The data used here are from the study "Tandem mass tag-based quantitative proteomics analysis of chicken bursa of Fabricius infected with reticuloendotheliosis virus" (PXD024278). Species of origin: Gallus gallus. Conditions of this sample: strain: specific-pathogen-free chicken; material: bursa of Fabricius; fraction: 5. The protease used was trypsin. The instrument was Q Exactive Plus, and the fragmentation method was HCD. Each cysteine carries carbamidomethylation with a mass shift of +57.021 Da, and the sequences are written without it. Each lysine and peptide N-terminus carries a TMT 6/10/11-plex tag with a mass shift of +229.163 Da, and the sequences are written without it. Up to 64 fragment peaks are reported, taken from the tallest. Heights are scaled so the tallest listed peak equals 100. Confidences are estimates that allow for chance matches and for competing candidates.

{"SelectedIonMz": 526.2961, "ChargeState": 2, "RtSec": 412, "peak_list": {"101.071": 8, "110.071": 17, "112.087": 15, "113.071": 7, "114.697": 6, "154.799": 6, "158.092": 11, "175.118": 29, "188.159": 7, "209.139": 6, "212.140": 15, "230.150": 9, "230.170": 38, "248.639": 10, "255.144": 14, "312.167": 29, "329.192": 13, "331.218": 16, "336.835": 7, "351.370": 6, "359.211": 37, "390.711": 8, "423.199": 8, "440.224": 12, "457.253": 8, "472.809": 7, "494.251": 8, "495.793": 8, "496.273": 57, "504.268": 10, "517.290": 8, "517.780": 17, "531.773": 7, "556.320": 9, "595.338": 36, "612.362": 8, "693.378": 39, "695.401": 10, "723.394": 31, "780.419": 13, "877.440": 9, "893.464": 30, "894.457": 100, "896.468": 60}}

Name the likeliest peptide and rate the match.
EHVQGPR - 0.99

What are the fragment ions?
imm Q 101.071; imm H 110.071; imm R-NH3 112.087; y1-NH3 158.092; y1 175.118; tag ion 230.170; y2-NH3 255.144; y3-NH3 312.167; y3 329.192; a1 331.218; b1 359.211; b5 2+ 390.711; y4-NH3 440.224; y4 457.253; b2 496.273; precursor-H2O 2+ 517.290; precursor-NH3 2+ 517.780; y5 556.320; b3 595.338; y6 693.378; a4 695.401; b4 723.394; b5 780.419

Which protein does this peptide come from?
Laminin, beta 2 (laminin S) (LAMB2, A0A8V0ZKB2), residues 442 to 448; the same sequence is also encoded elsewhere (other genes: 2).